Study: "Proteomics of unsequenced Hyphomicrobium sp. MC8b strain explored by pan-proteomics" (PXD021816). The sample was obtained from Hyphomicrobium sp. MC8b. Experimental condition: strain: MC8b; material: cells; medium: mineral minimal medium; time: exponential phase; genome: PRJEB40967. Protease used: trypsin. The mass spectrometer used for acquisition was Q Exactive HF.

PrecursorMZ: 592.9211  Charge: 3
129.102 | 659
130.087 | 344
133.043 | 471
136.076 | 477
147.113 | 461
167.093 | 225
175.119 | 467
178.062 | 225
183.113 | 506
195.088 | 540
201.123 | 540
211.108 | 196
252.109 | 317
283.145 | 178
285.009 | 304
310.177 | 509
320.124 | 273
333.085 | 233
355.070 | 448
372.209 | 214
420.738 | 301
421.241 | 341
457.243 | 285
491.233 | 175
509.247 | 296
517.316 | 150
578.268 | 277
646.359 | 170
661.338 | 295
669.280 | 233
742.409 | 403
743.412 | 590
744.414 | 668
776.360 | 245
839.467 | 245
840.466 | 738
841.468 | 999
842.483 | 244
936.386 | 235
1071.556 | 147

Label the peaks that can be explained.
129.102 y1-18; 130.087 y1-17; 133.043 C(cam) immonium; 136.076 Y immonium; 147.113 y1; 167.093 a2; 195.088 b2; 252.109 b3; 310.177 y2; 320.124 int DGF; 333.085 int C[Carbamidomethyl]DG; 457.243 y3; 491.233 b6-18; 509.247 b6; 661.338 y5; 669.280 b7; 776.360 y6; 936.386 y7

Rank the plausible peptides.
GHGVSAC[Carbamidomethyl]ATC[Carbamidomethyl]DGFFYK
Certainty: 99%

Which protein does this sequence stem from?
Thioredoxin reductase (SAMN04488557_3369, A0A1I7NT40, Hyphomicrobium facile), residues 132 to 147; the same sequence is also encoded elsewhere (other genes: 1).